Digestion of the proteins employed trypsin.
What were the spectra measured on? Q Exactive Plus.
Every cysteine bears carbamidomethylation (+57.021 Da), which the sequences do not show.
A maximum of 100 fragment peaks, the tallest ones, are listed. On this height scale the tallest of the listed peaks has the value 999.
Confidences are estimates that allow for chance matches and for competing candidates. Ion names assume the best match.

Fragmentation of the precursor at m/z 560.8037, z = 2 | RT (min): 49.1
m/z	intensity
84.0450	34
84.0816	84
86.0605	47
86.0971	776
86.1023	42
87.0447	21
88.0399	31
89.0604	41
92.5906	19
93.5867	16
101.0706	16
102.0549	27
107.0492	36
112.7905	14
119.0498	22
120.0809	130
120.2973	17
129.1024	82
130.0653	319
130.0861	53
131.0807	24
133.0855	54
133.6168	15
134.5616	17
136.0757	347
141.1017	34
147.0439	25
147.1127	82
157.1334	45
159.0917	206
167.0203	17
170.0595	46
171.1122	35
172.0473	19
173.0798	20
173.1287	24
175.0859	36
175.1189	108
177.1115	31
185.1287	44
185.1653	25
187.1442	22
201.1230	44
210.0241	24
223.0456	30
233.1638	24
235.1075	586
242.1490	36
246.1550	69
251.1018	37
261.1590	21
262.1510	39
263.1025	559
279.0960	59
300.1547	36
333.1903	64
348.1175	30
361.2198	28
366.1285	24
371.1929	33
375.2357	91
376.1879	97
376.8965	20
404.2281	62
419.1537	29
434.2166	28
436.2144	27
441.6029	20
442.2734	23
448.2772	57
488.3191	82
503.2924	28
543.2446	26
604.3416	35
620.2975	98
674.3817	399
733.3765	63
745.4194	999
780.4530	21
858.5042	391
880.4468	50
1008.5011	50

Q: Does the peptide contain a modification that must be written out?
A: No modifications to list.

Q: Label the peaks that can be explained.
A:
| m/z | ion |
|---|---|
| 175.1189 | y1 +R |
| 262.1510 | y2 +S |
| 375.2357 | y3 +L |
| 488.3191 | y4 +I |
| 674.3817 | y6 +DA |
| 745.4194 | y7 +A |
| 858.5042 | y8 +I |
| 503.2924 | y9^2+ +F |
| 263.1025 | b2 +DF |
| 376.1879 | b3 +I |
| 88.0399 | a1 |
| 235.1075 | a2 |
| 157.1334 | internal IA-CO |
| 173.1287 | internal LS-CO |
| 185.1287 | internal IA |
| 201.1230 | internal LS |
| 233.1638 | internal FI-CO |
| 261.1590 | internal FI |
| 300.1547 | internal IAD |
| 371.1929 | internal IADA |
| 86.0971 | immonium L/I |
| 120.0809 | immonium F |

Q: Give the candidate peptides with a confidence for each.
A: {"DFIADAILSR": "99%"}

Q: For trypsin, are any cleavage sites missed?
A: No, none.

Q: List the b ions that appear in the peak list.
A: b2 and b3.

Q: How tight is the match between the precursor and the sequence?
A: The m/z calculates to 560.8035, so the error is +0.4 ppm.